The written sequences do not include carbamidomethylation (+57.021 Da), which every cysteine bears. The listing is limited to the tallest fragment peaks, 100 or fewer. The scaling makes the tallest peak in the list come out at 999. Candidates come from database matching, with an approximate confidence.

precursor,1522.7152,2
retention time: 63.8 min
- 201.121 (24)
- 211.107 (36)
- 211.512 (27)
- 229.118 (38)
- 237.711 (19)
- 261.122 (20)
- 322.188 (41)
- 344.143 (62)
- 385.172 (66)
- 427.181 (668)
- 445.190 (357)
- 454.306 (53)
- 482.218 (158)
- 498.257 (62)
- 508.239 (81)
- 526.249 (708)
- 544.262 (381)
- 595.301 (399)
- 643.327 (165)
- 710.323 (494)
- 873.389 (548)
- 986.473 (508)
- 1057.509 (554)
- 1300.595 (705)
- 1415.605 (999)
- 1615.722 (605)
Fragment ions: 322.188 y2 +FR; 482.218 y3 +C; 595.301 y4 +I; 710.323 y5 +D; 873.389 y6 +Y; 986.473 y7 +L; 1057.509 y8 +A; 1300.595 y10 +NE; 1415.605 y11 +D; 1615.722 y13 +SI; 201.121 internal SI; 211.107 internal VE-18; 229.118 internal VE
Leading candidate: VHQLVENTDETYSIDNEALYDICFR - 90%
Chemical formula: C132H198N34O47S
Calculated mass: 3043.3869 Da
Cleavages seen: 10 of 24
From protein: Tubulin beta chain (TUBB2A, E1BJB1)
Residues: 189-213
Termini: one end was not made by the enzyme
Order not fixed by the main ion series: V1-Y12, S13-I14, N16-E17, F24-R25

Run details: The sample material stems from Bos taurus. Digested with trypsin. MS instrument: Q Exactive HF.